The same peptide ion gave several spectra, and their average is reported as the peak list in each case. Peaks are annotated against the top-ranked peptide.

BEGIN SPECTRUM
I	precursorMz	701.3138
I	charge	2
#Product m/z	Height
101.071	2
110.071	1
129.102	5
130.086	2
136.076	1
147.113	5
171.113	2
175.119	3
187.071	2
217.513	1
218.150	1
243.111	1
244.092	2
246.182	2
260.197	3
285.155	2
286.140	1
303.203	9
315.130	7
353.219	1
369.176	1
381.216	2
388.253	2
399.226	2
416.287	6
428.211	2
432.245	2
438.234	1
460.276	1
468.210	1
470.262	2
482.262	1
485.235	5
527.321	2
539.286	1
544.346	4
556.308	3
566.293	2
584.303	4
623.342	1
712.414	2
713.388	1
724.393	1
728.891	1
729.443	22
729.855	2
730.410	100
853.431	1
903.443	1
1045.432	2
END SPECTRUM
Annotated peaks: y1 +K = 147.113; y2 +L = 260.197; y4 +AE = 460.276; y5 +Y = 623.342; y6 +T = 724.393; y7 +E = 853.431; b2 +LG = 171.113; b3 +N = 285.155; y1-H2O = 129.102; y1-NH3 = 130.086; Y immonium = 136.076
Top hit: LGNEC[Dioxidation]ETYAELK, 0.90
Calculated mass: 1400.6130 Da | Matched intensity: 10% | Backbone bonds with an ion: 8 of 11 | Source protein: Maltoporin (lamB, P02943) | Species: Escherichia coli | Residues the ladder does not order: L1-G2, E4-C5, A9-E10

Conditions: Sample organism: Escherichia coli. Frag. method: HCD.